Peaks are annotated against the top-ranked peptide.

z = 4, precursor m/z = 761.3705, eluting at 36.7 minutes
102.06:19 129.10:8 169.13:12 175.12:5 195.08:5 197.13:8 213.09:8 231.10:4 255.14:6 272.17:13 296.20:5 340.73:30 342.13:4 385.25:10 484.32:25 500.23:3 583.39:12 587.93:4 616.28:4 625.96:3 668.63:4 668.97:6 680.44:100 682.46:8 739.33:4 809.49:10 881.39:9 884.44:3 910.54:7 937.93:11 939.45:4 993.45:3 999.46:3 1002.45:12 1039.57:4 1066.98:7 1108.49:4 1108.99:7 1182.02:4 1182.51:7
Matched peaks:
175.12: y1 +R
272.17: y2 +P
385.25: y3 +I
484.32: y4 +V
583.39: y5 +V
680.44: y6 +P
340.73: y6²⁺
809.49: y7 +E
910.54: y8 +T
1039.57: y9 +E
884.44: b7
999.46: b8 +D
500.23: b8²⁺
881.39: b15²⁺
587.93: b15³⁺
937.93: b16²⁺ +L
1002.45: b17²⁺ +E
668.63: b17³⁺
1066.98: b18²⁺ +E
1182.02: b20²⁺ +TE
255.14: y2-NH3
993.45: b17-H2O²⁺
1108.49: b19-H2O²⁺
169.13: int. PV-CO
197.13: int. PV
213.09: int. ET-H2O
231.10: int. ET
296.20: int. PVV
102.06: E immonium
668.97: b17³⁺ M+1
1108.99: b19-H2O²⁺ M+1
1182.51: b20²⁺ M+1
Call: KRNPWSDDESKSESDLEETEPVVIPR
Confidence: secure, 99%
Next best: n/a
Share of listed intensity explained: 90%
Bond coverage: 13 of 25
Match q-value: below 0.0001
Protein match: DNA topoisomerase 2-beta (TOP2B, Q02880)
Location: 1331-1356
Precursor neutral mass: 3041.453 Da

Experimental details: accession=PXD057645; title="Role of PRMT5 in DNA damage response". Species sampled: Homo sapiens. Recorded for this sample: treatment: untreated. Digestion was done with trypsin. Spectra from Orbitrap Exploris 240, fragmentation method HCD.